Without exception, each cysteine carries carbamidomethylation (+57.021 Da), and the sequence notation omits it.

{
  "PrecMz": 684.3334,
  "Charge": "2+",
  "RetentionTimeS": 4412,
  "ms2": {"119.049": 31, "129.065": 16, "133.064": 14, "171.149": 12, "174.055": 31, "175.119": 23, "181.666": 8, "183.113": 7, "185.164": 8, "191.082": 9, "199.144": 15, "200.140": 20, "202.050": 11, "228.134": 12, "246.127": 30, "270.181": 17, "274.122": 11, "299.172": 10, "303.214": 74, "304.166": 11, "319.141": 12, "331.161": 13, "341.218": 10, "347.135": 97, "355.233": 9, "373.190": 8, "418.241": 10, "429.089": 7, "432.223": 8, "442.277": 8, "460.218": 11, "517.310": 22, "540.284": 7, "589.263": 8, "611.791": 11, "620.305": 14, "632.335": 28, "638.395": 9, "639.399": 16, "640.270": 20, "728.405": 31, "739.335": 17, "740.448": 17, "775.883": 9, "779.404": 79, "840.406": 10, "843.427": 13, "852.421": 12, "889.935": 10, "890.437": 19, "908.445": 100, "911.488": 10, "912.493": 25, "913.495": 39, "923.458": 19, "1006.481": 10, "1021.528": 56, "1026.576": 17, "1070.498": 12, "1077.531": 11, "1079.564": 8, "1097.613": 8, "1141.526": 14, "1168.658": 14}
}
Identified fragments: y1 +R (175.12), y2 +K (303.21), y3 +D (418.24), y4 +V (517.31), y5 +D (632.34), y6 +F (779.40), y7 +E (908.45), y8 +L (1021.53), y9++ +W[+31.9898] (620.31), b2 +GA (129.07), b3 +W[+31.9898] (347.14), b4 +L (460.22), b5 +E (589.26), y7-H2O (890.44), y9-NH3++ (611.79), a3 (319.14), a4 (432.22)
Candidates:
- GAW[+31.9898]LEFDVDKR | probable
Modified residues: dioxidation on W3; Molecular formula: C61H90N16O20; Error: +0.4 ppm; Taxon: Mycobacterium tuberculosis; Precursor neutral mass: 1366.652 Da

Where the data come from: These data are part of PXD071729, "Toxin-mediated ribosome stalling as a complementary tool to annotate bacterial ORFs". The sample is from Mycobacterium tuberculosis H37Rv. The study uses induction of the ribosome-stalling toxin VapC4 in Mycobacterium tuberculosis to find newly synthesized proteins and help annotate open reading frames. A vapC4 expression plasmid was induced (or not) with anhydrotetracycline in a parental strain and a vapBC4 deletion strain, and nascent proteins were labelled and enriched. The proteins underwent trypsin digestion. Data acquired on Orbitrap Eclipse.